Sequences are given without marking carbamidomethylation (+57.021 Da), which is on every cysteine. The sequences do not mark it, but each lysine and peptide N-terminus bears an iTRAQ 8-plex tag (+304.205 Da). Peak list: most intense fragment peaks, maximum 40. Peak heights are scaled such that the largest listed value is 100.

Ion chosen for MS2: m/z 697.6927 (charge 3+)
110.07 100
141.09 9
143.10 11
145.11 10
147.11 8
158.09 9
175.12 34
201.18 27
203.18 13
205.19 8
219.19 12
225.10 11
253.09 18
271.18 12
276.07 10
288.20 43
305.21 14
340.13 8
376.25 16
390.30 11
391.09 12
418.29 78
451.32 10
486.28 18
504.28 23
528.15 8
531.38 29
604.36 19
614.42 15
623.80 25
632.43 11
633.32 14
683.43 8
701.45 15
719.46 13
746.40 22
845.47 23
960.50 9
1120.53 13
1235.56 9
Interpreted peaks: 110.07 is immonium H; 418.29 is b1; 288.20 is y2; 175.12 is y1; 531.38 is b2; 623.80 is b8++; 504.28 is y4; 845.47 is y7; 746.40 is y6; 486.28 is b6++; 253.09 is HD internal; 701.45 is b4-H2O; 614.42 is b3-H2O; 305.21 is whole tag; 633.32 is y5; 719.46 is b4; 1120.53 is y9; 271.18 is y2-NH3; 391.09 is DCD internal; 390.30 is a1; 225.10 is SH internal; 632.43 is b3; 276.07 is DC internal; 158.09 is y1-NH3; 1235.56 is y10; 960.50 is y8; 340.13 is SHD internal; 528.15 is HDCD internal
Possible sequences:
  LLTSHDCDVLESELR | 0.99
Mods: only the fixed ones
Elemental formula: C81[13C]7H147N24[15N]O31S
Precursor error: -2.8 ppm
Share of listed intensity explained: 80%
Cleavages seen: 13 of 14

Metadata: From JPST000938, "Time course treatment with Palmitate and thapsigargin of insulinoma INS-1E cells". The sample under study is from Rattus rattus. Cleavage enzyme: trypsin. Acquisition details: instrument LTQ Orbitrap Velos, fragmentation HCD.